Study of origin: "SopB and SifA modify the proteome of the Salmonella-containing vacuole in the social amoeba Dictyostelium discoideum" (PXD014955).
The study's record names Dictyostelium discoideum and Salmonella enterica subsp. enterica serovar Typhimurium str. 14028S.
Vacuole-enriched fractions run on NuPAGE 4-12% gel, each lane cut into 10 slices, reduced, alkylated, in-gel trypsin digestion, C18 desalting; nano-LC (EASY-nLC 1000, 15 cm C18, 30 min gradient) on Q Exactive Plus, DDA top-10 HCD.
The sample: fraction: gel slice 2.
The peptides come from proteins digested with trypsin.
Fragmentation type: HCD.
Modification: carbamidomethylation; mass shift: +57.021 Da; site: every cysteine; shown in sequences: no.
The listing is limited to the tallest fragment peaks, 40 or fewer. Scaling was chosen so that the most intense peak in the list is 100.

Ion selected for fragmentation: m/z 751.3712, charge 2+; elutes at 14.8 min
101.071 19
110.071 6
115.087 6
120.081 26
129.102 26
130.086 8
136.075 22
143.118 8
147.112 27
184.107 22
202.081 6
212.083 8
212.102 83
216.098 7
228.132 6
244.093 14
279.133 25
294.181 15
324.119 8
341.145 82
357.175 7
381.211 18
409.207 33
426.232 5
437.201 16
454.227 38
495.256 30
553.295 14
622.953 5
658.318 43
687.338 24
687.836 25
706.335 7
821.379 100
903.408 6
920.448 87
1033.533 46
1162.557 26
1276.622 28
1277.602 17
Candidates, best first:
* GAPNELVYYNSFK (prob. 99%)
Modifications: none | Chemical formula: C70H100N16O21 | Calculated monoisotopic mass: 1500.7249 Da | Precursor error: +2.0 ppm | Intensity explained: 82% | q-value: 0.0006 | Precursor neutral mass: 1500.728 Da
Fragment matches:
147.112: y(1)
294.181: y(2)
381.211: y(3)
495.256: y(4)
658.318: y(5)
821.379: y(6)
920.448: y(7)
1033.533: y(8)
1276.622: y(10)
687.338: y(11)++
129.102: y(1)-H2O
130.086: y(1)-NH3
101.071: a(2)
184.107: int(PN-CO)
202.081: int(NS)
212.102: int(PN)
216.098: int(NE-CO)
244.093: int(NE)
341.145: int(PNE)
357.175: int(NEL)
454.227: int(PNEL)
553.295: int(PNELV)
120.081: F immonium
136.075: Y immonium
687.836: y(11)++ iso1